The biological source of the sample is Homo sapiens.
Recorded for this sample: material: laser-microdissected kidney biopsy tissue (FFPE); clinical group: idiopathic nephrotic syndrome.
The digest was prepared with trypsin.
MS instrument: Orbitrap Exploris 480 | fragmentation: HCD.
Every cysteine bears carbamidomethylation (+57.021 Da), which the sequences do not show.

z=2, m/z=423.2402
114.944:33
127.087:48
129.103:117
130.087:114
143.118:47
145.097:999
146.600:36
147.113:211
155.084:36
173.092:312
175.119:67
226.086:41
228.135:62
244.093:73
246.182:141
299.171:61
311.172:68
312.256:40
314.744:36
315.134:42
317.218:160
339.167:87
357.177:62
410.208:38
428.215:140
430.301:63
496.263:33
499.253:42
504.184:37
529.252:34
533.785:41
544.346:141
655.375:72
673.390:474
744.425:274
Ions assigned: {"147.113": "y1", "246.182": "y2", "317.218": "y3", "430.301": "y4", "544.346": "y5", "673.390": "y6", "744.425": "y7", "173.092": "b2", "129.103": "y1-H2O", "130.087": "y1-NH3", "655.375": "y6-H2O", "155.084": "b2-H2O", "145.097": "a2", "228.135": "int. NL", "244.093": "int. EN", "299.171": "int. NLA", "339.167": "int. ENL-H2O", "357.177": "int. ENL", "428.215": "int. AENL"}
Proposed peptide: TAENLAVK (99%)
PTMs: none
Elemental formula: C36H64N10O13
Error: +0.5 ppm
Matched intensity: 84%
Bond coverage: 7 of 7
From protein: 3-ketoacyl-CoA thiolase, mitochondrial (ACAA2, P42765)
Protein's organism: Homo sapiens